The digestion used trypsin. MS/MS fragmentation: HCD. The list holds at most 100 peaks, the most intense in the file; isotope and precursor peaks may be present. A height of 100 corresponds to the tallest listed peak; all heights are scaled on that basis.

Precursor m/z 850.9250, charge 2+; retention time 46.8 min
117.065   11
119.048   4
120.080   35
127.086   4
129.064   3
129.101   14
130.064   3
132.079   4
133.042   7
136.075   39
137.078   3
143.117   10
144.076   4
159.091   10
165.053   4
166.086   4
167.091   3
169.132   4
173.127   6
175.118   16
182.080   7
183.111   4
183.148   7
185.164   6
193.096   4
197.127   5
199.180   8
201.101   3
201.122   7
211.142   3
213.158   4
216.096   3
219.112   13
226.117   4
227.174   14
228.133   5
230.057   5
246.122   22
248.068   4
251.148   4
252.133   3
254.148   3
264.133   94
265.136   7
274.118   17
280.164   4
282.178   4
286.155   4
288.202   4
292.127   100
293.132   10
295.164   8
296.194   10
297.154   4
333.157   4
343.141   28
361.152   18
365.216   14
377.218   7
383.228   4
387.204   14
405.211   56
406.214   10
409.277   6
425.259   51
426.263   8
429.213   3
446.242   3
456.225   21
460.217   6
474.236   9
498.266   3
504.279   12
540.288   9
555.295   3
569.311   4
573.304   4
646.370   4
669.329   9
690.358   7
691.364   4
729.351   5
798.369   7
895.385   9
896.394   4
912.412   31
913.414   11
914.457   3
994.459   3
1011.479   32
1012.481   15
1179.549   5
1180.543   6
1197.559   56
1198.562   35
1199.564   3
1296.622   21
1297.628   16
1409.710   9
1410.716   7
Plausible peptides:
1. (cam)-SFLVWVNEEDHLR [leaning]
Neutral mass: 1699.835 Da
Labelled peaks: 117.065 = a1, 120.080 = Imm-F, 159.091 = Imm-W, 175.118 = y1, 185.164 = int(LV-CO), 213.158 = int(LV), 251.148 = int(HL), 264.133 = a2, 265.136 = a2 isotope, 274.118 = b2-H2O, 286.155 = int(VW), 288.202 = y2, 292.127 = b2, 293.132 = b2 isotope, 377.218 = a3, 387.204 = b3-H2O, 405.211 = b3, 406.214 = b3 isotope, 425.259 = y3, 426.263 = y3 isotope, 504.279 = b4, 540.288 = y4, 669.329 = y5, 690.358 = b5, 691.364 = b5 isotope, 798.369 = y6, 895.385 = y7-NH3, 896.394 = y7-NH3 isotope, 912.412 = y7, 913.414 = y7 isotope, 994.459 = y8-NH3, 1011.479 = y8, 1012.481 = y8 isotope, 1179.549 = y9-H2O, 1180.543 = y9-H2O isotope, 1197.559 = y9, 1198.562 = y9 isotope, 1199.564 = y9 2nd isotope, 1296.622 = y10, 1297.628 = y10 isotope, 1409.710 = y11, 1410.716 = y11 isotope